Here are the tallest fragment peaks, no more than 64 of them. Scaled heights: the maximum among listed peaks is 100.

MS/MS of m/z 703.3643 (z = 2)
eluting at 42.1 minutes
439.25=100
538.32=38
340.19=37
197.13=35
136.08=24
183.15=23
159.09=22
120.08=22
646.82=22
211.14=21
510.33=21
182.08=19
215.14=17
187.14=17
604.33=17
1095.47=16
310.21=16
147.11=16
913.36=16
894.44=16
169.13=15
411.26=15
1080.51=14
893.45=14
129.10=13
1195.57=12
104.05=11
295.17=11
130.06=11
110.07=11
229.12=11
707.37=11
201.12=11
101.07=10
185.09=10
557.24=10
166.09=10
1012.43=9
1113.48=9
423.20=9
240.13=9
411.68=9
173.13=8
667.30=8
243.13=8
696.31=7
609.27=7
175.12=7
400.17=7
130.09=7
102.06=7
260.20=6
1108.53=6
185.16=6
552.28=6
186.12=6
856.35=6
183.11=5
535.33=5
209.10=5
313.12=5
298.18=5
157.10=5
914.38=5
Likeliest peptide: LPSSQWGDQFLK - 90%
Theoretical neutral mass: 1404.7038 Da; Precursor mass error: +7.3 ppm; Bond coverage: 8 of 11; Residues whose order the peaks leave open: S4-Q5, G7-D8, Q9-F10
Peak annotations:
- y1 +K, 147.11
- y2 +L, 260.20
- y4 +QF, 535.33
- y6 +GD, 707.37
- y7 +W, 893.45
- y9 +SQ, 1108.53
- y10 +S, 1195.57
- y11 2+ +P, 646.82
- b2 +LP, 211.14
- b3 +S, 298.18
- y1-H2O, 129.10
- y1-NH3, 130.09
- a2, 183.15
- imm(Q), 101.07
- imm(F), 120.08
- imm(W), 159.09

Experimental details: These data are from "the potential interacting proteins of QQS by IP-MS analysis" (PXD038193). This one is from Arabidopsis thaliana. Sample conditions: material: anthers; time: flower stage 12-15; genotype: QQS overexpression (35S:QQS-Flag); extract: anti-FLAG immunoprecipitation. Cleavage enzyme: trypsin. Acquisition details: instrument LTQ, fragmentation HCD.